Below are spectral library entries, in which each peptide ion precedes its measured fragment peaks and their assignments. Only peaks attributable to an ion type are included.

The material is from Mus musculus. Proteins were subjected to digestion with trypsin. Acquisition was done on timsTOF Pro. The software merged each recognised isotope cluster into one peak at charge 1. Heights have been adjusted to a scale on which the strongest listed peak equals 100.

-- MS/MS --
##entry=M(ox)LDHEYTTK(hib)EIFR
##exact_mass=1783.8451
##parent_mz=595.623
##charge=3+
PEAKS
(282.661 8) <y4^2>
(389.729 23) <y5^2>
(435.272 55) <y3>
(495.206 13) <b4-H2O>
(564.314 100) <y4>
(574.287 25) <parent-CH4SO^3>
(602.272 31) <b9-H2O^2>
(778.446 95) <y5>
(805.316 15) <b6>
(861.485 8) <y6-H2O>
(879.494 10) <y6>
(888.359 10) <b7-H2O>
(906.367 47) <b7>
(980.544 13) <y7>
Confidence: probable, 90%

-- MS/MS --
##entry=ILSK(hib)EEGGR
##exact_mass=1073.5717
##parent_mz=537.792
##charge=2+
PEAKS
(199.180 2) <a2>
(418.201 4) <y4>
(424.709 5) <y7^2>
(510.328 3) <b4-H2O>
(547.248 9) <y5>
(761.374 4) <y6>
(786.420 1) <b6>
(830.396 1) <y7-H2O>
(848.407 53) <y7>
(961.494 17) <y8>
(1074.578 100) <parent>
Confidence: probable, 90%

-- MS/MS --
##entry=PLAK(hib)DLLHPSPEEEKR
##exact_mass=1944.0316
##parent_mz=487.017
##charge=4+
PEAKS
(432.252 2) <y3>
(496.315 1) <b4>
(561.304 2) <y4>
(578.972 5) <y14^3>
(611.339 3) <b5>
(724.423 2) <b6>
(832.442 1) <y13^2>
(957.535 1) <b8-NH3>
(971.474 2) <y8>
(1108.542 2) <y9>
(1334.731 2) <y11>
(1384.757 1) <b12>
(1449.734 2) <y12>
(1513.791 2) <b13>
(1847.985 11) <y15>
(1945.043 100) <parent>
Confidence: probable, 90%